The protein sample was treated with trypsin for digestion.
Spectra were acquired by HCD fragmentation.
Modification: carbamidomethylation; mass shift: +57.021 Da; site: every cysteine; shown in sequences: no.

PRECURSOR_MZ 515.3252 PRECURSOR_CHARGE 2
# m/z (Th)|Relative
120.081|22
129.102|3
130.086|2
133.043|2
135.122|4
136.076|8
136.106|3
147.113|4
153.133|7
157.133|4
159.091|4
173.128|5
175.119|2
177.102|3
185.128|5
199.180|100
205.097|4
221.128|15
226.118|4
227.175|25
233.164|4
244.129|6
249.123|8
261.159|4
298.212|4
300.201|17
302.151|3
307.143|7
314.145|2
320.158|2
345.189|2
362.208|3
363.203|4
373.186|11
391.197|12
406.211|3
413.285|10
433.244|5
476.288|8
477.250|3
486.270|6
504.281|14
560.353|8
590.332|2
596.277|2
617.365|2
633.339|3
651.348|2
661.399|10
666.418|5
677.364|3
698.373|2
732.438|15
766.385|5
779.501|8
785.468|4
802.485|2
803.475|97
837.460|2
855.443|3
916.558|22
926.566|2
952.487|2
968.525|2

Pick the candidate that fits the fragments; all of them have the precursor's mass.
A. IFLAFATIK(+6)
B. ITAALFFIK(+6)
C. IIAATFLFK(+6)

Answer: C

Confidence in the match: very high, 99%
Peak annotations:
120.081: imm F
135.122: y1-H2O
136.106: y1-NH3
153.133: y1
157.133: int IA-CO
185.128: int IA
199.180: a2
221.128: int TF-CO
226.118: int AAT-H2O
227.175: b2
233.164: int FL-CO
244.129: int AAT
249.123: int TF
261.159: int FL
298.212: b3
300.201: y2
302.151: int ATF-H2O
320.158: int ATF
362.208: int TFL
391.197: int AATF
413.285: y3
433.244: int ATFL
560.353: y4
617.365: b6
661.399: y5
732.438: y6
785.468: y7-H2O
803.475: y7
916.558: y8